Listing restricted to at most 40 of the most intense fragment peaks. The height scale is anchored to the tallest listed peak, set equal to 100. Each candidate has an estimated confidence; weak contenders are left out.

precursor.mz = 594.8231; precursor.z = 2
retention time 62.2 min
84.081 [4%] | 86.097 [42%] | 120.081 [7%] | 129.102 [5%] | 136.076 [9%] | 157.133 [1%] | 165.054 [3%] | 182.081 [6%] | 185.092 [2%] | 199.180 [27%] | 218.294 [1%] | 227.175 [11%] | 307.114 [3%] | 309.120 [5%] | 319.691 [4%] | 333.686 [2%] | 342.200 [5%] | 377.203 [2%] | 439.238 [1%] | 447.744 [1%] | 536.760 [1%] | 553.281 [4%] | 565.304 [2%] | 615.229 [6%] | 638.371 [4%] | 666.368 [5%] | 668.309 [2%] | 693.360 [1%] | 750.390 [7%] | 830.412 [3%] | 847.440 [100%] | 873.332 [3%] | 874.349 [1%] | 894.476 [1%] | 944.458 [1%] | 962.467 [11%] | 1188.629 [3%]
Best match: LLDPGQRNIY 0.99
Modifications: none
Formula: C53H85N15O16
Precursor error: +1.5 ppm
Matched intensity: 81%
Bonds covered: 7 of 9
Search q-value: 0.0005
Measured neutral mass: 1187.632 Da
Peak labels:
y1	182.081
y4	565.304
y5	693.360
y6	750.390
y7	847.440
y8	962.467
b2	227.175
b3	342.200
b8	894.476
b8^2	447.744
y7-17	830.412
y8-18	944.458
a2	199.180
precursor	1188.629
internal PGQR	439.238
internal PGQRN	553.281
internal PGQRNI	666.368
Imm-L/I	86.097
Imm-Y	136.076

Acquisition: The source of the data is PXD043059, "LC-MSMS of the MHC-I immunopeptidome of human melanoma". Taxon: Homo sapiens. Sample conditions: extract: MHC class I immunoprecipitated peptides. Take into account that no protease digestion was applied to these peptides. Instrument of acquisition: orbitrap.